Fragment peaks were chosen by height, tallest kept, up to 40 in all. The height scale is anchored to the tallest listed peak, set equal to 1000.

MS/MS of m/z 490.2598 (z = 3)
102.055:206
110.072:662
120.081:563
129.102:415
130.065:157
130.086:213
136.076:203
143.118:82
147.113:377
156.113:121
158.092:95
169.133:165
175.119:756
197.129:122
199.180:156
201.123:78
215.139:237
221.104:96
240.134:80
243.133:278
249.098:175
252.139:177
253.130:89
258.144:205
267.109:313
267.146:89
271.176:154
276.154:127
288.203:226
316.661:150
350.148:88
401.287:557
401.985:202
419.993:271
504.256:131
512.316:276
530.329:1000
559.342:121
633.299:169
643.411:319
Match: EHTSEELLELLR, very high, 99%
Modifications: none
Elemental formula: C63H105N17O23
Monoisotopic mass: 1467.7569 Da
Precursor error: +0.4 ppm
Explained intensity: 54%
Bond coverage: 6 of 11
Taxon: Priestia megaterium
Precursor neutral mass: 1467.758 Da
Order not fixed by the main ion series: E1-H2, T3-L7
Annotation:
102.055:206 a1
110.072:662 imm(H)
120.081:563 unassigned
129.102:415 unassigned
130.065:157 unassigned
130.086:213 unassigned
136.076:203 unassigned
143.118:82 unassigned
147.113:377 unassigned
156.113:121 unassigned
158.092:95 y1-NH3
169.133:165 unassigned
175.119:756 y1
197.129:122 unassigned
199.180:156 unassigned
201.123:78 unassigned
215.139:237 internal-EL-CO
221.104:96 unassigned
240.134:80 unassigned
243.133:278 internal-EL
249.098:175 b2-H2O
252.139:177 unassigned
253.130:89 unassigned
258.144:205 unassigned
267.109:313 b2
267.146:89 unassigned
271.176:154 y2-NH3
276.154:127 unassigned
288.203:226 y2
316.661:150 unassigned
350.148:88 b3-H2O
401.287:557 y3
401.985:202 unassigned
419.993:271 unassigned
504.256:131 unassigned
512.316:276 y4-H2O
530.329:1000 y4
559.342:121 unassigned
633.299:169 unassigned
643.411:319 y5

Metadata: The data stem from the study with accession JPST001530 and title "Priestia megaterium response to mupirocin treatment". Species: Priestia megaterium NBRC 15308 = ATCC 14581. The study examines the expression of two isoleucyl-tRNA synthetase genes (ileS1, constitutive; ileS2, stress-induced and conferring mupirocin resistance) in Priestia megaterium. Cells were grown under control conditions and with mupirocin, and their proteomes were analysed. The sample: strain: NBRC 15308 (ATCC 14581). The proteins underwent trypsin digestion. The mass spectrometer used for acquisition was Q Exactive.